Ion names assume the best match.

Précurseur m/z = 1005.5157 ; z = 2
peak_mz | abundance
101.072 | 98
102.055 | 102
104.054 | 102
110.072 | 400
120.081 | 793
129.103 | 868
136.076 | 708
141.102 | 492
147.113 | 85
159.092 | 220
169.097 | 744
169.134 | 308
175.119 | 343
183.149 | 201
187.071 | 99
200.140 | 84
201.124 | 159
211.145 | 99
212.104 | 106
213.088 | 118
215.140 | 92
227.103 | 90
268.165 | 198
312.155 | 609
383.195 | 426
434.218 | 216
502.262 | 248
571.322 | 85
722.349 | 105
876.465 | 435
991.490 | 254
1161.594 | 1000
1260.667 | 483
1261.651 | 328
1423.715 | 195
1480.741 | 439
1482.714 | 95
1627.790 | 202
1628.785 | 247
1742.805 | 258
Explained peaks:
175.119: y1
434.218: y3
876.465: y7
991.490: y8
1161.594: y10
1260.667: y11
1423.715: y12
1480.741: y13
1627.790: y14
169.097: b2
268.165: b3
383.195: b4
141.102: a2
201.124: int(SI)
312.155: int(PVD)
101.072: imm Q
102.055: imm E
104.054: imm M
120.081: imm F
136.076: imm Y
1628.785: y14 isotope
Candidate peptides:
* APVDFGYVGIDSILEQMR [fairly confident, 90%]
Modifications: none
Protein match: Septin-9 (SEPTIN9, Q9UHD8)
Protein positions: 272-289
Residues the ladder does not order: A1-P2, G9-I10, S12-E15, Q16-M17

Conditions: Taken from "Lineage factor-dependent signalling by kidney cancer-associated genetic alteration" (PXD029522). The sample is from Homo sapiens. Sample details: material: cells; health: clear cell renal cell carcinoma; treatment: anti-PAX8 pull-down. The digest was prepared with trypsin. Setup: Q Exactive, HCD.